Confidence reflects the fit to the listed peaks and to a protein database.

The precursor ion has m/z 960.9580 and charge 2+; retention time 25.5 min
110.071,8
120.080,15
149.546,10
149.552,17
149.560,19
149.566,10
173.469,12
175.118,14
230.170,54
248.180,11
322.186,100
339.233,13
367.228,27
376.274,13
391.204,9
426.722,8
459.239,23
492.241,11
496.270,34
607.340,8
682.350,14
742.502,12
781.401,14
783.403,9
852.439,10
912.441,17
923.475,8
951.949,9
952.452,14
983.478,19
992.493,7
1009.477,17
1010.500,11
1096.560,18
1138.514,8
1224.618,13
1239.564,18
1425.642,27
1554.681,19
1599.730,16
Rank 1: (+229.16)-HEWTEALQMEDFR - confident
Formula: C82[13C]4H126N21[15N]O26S
Theoretical neutral mass: 1919.9039 Da
Mass error: -1.3 ppm
Matched intensity: 71%
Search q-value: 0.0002
Source protein: 26S proteasome regulatory subunit rpn11-like protein (CTHT_0055580, G0SC18)
Observed mass: 1919.901 Da
Order taken from the database: M9-D11
Assigned peaks: 175.118 (y1+), 322.186 (y2+), 1009.477 (y8+), 1138.514 (y9+), 1239.564 (y10+), 1425.642 (y11+), 1554.681 (y12+), 367.228 (b1+), 496.270 (b2+), 682.350 (b3+), 783.403 (b4+), 912.441 (b5+), 983.478 (b6+), 492.241 (b6++), 1096.560 (b7+), 1224.618 (b8+), 1599.730 (b11+), 339.233 (a1+), 951.949 (precursor-H2O++), 952.452 (precursor-NH3++), 110.071 (immonium H), 120.080 (immonium F), 230.170 (intact tag)

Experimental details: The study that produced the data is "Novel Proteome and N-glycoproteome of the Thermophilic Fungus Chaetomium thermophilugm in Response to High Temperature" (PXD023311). The biological source of the sample is Thermochaetoides thermophila. Experimental condition: strain: CGMCC 3.17990; material: mycelium; medium: CCM medium; time: 3 days growth; temperature: 30, 50 and 55 °C mixed in one TMT set; fraction: 9. The proteins underwent trypsin digestion. MS/MS on Q Exactive Plus, fragmentation by HCD.